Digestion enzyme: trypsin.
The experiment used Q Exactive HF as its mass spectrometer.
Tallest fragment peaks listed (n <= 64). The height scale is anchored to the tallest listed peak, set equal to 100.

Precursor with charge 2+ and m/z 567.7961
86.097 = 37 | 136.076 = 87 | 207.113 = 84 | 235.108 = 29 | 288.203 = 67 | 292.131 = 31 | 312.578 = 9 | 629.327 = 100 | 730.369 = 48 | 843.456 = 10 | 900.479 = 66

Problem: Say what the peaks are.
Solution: immonium L/I 86.097 | immonium Y 136.076 | a2 207.113 | b2 235.108 | y2 288.203 | b3 292.131 | y5 629.327 | y6 730.369 | y7 843.456 | y8 900.479

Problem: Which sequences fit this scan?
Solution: AYGLTPEDIR (90%)

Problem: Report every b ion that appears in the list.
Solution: b2 and b3.